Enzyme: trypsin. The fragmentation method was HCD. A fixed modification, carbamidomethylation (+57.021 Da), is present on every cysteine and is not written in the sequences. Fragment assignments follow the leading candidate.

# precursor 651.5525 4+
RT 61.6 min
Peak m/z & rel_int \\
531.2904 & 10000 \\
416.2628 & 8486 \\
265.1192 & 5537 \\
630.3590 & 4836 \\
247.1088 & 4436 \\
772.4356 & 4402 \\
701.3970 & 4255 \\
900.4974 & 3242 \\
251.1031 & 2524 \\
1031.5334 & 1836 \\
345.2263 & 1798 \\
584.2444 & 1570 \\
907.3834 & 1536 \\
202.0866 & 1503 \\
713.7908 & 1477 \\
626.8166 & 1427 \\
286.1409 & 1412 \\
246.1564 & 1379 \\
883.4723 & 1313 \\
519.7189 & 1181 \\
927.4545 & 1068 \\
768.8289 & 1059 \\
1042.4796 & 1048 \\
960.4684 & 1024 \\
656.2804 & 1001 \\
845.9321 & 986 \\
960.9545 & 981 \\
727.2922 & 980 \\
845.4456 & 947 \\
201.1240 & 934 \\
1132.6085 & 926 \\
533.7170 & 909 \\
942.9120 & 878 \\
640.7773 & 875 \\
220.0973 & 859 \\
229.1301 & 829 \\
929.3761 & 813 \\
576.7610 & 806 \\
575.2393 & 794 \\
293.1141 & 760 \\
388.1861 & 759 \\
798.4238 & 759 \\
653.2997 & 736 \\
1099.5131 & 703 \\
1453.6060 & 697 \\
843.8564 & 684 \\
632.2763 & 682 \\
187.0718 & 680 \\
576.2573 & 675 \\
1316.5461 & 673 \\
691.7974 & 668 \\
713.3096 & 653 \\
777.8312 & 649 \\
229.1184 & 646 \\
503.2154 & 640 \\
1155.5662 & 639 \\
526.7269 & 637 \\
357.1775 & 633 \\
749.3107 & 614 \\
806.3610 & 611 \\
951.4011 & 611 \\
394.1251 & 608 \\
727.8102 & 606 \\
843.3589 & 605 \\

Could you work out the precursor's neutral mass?
2602.181 Da, calculated as (m/z − 1.00728) × 4.

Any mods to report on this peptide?
No, none.

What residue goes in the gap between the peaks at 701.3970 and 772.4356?
A gap of 71.0386 fits alanine (A), residue mass 71.0371.

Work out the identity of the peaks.
246.1564 is y2+; 345.2263 is y3+; 416.2628 is y4+; 531.2904 is y5+; 630.3590 is y6+; 701.3970 is y7+; 772.4356 is y8+; 900.4974 is y9+; 1031.5334 is y10+; 1099.5131 is y19++; 293.1141 is b2+; 229.1301 is y2-NH3+; 883.4723 is y9-NH3+; 626.8166 is y12-NH3++; 388.1861 is b3-H2O+; 503.2154 is b4-H2O+; 1316.5461 is b10-H2O+; 1453.6060 is b11-H2O+; 777.8312 is b12-H2O++; 843.3589 is b13-H2O++; 907.3834 is b14-H2O++; 265.1192 is a2+; 187.0718 is internal DA; 201.1240 is internal LD-CO; 229.1184 is internal LD; 286.1409 is internal AVD; 357.1775 is internal AAVD; 394.1251 is internal DYD; 843.8564 is b13-H2O++ 13C

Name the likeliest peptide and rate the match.
EYLDYDDTRYHTMQAAVDAVAR
Estimated probability: 99%

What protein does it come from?
Nucleolar complex protein 4 homolog (NOC4L, Q9BVI4), residues 173 to 194.

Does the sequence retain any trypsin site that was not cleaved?
Uncut after R9; total 1.

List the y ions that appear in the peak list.
y2, y3, y4, y5, y6, y7, y8, y9, y10 and y19.

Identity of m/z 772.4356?
Ion y8+ is the peak at m/z 772.4356: the last 8 residues (AAVDAVAR), charge 1+.